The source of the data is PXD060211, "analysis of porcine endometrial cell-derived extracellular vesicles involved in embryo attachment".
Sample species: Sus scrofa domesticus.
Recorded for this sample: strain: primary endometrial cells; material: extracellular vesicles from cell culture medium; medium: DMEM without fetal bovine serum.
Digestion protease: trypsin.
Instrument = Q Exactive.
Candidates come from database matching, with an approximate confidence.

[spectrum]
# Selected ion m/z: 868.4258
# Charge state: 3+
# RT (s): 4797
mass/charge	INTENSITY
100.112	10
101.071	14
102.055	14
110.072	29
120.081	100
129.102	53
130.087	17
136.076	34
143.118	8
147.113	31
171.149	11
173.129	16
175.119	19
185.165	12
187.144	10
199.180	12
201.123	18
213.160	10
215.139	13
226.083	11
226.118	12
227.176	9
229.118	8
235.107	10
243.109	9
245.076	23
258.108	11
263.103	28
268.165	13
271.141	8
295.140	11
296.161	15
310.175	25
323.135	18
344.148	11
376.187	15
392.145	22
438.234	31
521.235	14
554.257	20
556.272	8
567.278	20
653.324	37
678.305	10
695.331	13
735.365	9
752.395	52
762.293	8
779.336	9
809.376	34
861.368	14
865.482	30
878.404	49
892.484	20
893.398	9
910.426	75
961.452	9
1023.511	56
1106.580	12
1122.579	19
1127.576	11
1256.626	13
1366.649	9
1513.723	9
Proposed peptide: [Gln->pyro-Glu]-QNPPTSGNVVIFDEVITNQEGAYK
Confidence: firm
Modifications: cyclisation to pyroglutamate on the N-terminus; Elemental formula: C115H175N29O40; Precursor error: +0.2 ppm; Share of listed intensity explained: 73%; Bond coverage: 16 of 23; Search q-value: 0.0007; Protein: Complement C1q subcomponent subunit A (C1QA, Q69DL0); Position in protein: 124-147; Precursor neutral mass: 2602.256 Da; Residues the ladder does not order: Q1-N2, P4-T5, S6-N8, V10-I11, D13-E14, G21-A22
Fragment matches:
- imm Q, 101.071
- imm E, 102.055
- imm F, 120.081
- y1-H2O, 129.102
- y1-NH3, 130.087
- imm Y, 136.076
- y1, 147.113
- internal VI-CO, 185.165
- internal IT-CO, 187.144
- internal EV-CO, 201.123
- internal VI, 213.160
- internal IT, 215.139
- b2, 226.083
- internal EV, 229.118
- internal AY, 235.107
- internal NQ, 243.109
- internal DE, 245.076
- internal QE, 258.108
- internal FD, 263.103
- internal GNV, 271.141
- a3, 295.140
- internal PPT, 296.161
- y2, 310.175
- b3, 323.135
- internal IFD, 376.187
- internal FDE, 392.145
- y4, 438.234
- b5, 521.235
- internal PPTSGN, 554.257
- internal PTSGNV, 556.272
- y5, 567.278
- y6-NH3, 678.305
- y6, 695.331
- b8, 779.336
- y7, 809.376
- b9-NH3, 861.368
- b9, 878.404
- y8-NH3, 893.398
- y8, 910.426
- y9, 1023.511
- y10, 1122.579
- y12, 1366.649
- y13, 1513.723